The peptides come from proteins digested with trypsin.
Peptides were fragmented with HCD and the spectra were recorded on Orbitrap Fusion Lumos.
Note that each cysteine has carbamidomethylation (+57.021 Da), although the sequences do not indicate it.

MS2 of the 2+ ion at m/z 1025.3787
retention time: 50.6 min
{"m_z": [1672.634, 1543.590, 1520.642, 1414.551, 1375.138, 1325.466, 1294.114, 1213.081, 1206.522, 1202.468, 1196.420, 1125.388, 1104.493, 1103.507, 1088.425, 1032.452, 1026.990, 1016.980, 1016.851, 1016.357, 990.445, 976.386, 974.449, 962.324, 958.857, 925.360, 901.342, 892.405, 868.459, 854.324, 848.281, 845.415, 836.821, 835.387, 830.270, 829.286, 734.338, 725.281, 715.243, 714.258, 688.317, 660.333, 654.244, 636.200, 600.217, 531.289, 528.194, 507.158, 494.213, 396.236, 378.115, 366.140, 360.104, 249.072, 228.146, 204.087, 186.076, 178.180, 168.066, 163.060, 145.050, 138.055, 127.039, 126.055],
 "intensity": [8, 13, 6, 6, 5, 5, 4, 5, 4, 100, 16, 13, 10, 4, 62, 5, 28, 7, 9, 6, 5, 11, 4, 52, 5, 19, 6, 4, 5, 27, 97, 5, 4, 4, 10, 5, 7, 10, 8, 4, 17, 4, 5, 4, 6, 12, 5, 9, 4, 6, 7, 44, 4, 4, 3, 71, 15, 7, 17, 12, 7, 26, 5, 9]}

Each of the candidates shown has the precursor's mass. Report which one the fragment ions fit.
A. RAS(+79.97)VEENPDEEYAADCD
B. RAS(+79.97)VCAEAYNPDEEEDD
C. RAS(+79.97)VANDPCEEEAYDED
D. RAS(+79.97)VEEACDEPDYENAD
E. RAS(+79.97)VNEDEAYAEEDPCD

B
Matched b and y fragment ions: 3 for A, 23 for B, 6 for C, 3 for D and 3 for E.

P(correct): 0.99
What each peak is:
| m/z | ion |
|---|---|
| 1202.468 | b10 |
| 848.281 | y7 |
| 1088.425 | b9 |
| 962.324 | y8 |
| 854.324 | b7 |
| 925.360 | b8 |
| 1196.420 | y10 |
| 1543.590 | b13 |
| 1125.388 | y9 |
| 976.386 | precursor-98^2+ |
| 830.270 | y7-18 |
| 1104.493 | b10-98 |
| 725.281 | b6 |
| 507.158 | y4 |
| 715.243 | internal PDEEED |
| 1672.634 | b14 |
| 378.115 | y3 |
| 600.217 | internal PDEEE |
| 1414.551 | b12 |
| 396.236 | b4-98 |
| 901.342 | b15^2+ |
| 1325.466 | y11 |
| 958.857 | b16^2+ |
| 990.445 | b9-98 |
| 654.244 | b5 |
| 360.104 | y3-18 |
| 636.200 | y5 |
| 836.821 | b14^2+ |
| 249.072 | y2 |
| 494.213 | b4 |
| 228.146 | b2 |